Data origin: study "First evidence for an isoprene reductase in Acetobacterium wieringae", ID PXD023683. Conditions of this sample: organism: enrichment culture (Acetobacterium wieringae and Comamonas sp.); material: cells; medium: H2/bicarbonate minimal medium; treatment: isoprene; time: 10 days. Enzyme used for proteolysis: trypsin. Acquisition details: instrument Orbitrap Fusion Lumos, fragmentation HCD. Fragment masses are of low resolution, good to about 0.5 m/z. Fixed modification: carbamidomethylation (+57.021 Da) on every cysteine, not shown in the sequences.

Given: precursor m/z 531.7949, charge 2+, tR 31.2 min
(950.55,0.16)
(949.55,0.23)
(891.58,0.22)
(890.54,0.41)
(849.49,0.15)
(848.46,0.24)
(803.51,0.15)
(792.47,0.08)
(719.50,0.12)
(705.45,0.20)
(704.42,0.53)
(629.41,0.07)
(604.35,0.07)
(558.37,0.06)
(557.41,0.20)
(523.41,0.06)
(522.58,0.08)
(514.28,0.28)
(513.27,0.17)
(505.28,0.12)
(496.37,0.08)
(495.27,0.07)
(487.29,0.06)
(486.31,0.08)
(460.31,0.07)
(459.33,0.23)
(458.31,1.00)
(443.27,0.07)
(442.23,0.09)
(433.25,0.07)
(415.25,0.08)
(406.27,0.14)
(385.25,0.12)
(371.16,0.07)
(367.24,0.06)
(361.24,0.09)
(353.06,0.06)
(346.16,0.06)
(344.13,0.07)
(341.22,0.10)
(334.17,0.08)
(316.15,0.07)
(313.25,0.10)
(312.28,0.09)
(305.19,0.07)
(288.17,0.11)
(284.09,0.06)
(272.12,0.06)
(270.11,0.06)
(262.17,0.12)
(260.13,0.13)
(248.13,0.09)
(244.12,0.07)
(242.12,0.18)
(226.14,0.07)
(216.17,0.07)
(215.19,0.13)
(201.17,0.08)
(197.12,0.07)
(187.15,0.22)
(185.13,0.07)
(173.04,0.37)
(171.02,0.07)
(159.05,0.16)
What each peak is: 262.17 y2, 361.24 y3, 458.31 y4, 557.41 y5, 704.42 y6, 803.51 y7, 890.54 y8, 173.04 b2, 260.13 b3, 244.12 y2-H2O, 242.12 b3-H2O, 341.22 b4-H2O, 459.33 y4 iso1, 558.37 y5 iso1, 705.45 y6 iso1, 891.58 y8 iso1
Top hit: TASVFVPVDK (0.99)
Modified residues: none | Monoisotopic mass: 1061.5757 Da | Precursor mass error: -0.4 ppm | Cleavages seen: 7 of 9 | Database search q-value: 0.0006 | Stretches of unproven order: T1-A2, D9-K10